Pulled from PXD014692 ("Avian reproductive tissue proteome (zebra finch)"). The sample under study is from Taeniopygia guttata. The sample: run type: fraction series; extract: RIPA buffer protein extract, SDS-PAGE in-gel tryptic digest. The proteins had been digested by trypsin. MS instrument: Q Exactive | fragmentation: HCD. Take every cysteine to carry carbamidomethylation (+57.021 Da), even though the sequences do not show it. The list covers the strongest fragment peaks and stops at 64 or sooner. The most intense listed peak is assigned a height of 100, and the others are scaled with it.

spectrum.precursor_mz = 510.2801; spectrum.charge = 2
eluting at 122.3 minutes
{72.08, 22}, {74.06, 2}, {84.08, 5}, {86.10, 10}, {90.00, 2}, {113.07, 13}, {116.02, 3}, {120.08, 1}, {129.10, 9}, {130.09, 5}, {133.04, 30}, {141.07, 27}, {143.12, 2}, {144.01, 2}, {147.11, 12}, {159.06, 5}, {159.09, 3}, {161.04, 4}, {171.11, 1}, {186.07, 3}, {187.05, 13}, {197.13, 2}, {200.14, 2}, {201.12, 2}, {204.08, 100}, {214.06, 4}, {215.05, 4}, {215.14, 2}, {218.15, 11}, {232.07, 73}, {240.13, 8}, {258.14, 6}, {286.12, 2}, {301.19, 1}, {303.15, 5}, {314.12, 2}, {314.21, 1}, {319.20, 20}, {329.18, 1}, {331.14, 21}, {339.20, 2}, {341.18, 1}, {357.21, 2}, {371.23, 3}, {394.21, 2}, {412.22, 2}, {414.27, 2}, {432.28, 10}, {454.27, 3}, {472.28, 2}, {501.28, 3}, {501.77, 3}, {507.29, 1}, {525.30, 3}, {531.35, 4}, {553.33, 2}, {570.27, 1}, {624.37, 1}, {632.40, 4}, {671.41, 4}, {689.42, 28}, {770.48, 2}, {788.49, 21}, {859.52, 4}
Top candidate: CAVGTVLTAK
Certainty: firm
Mods: only the fixed ones; Elemental formula: C43H78N12O14S; Calculated monoisotopic mass: 1018.5481 Da; Matched intensity: 81%; Backbone bonds with an ion: 9 of 9; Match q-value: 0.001; Precursor neutral mass: 1018.546 Da; Peptide ends: one end was not made by the enzyme; Residues the ladder does not order: none
Assigned peaks:
m/z 72.08: Imm-V
m/z 74.06: Imm-T
m/z 84.08: Imm-K-NH3
m/z 86.10: Imm-L/I
m/z 129.10: y1-H2O
m/z 130.09: y1-NH3
m/z 133.04: a1
m/z 143.12: int. AV-CO
m/z 147.11: y1
m/z 171.11: int. AV
m/z 197.13: int. LT-H2O
m/z 200.14: y2-H2O
m/z 201.12: y2-NH3
m/z 204.08: a2
m/z 214.06: b2-H2O
m/z 215.14: int. LT
m/z 218.15: y2
m/z 232.07: b2
m/z 240.13: int. VGT-H2O
m/z 258.14: int. VGT
m/z 301.19: y3-H2O
m/z 303.15: a3
m/z 314.21: int. TVL
m/z 319.20: y3
m/z 329.18: int. AVGT
m/z 331.14: b3
m/z 357.21: int. VGTV
m/z 371.23: int. GTVL
m/z 414.27: y4-H2O
m/z 432.28: y4
m/z 501.28: precursor-H2O 2+
m/z 501.77: precursor-H2O 2+ isotope
m/z 531.35: y5
m/z 570.27: b6-H2O
m/z 632.40: y6
m/z 671.41: y7-H2O
m/z 689.42: y7
m/z 770.48: y8-H2O
m/z 788.49: y8
m/z 859.52: y9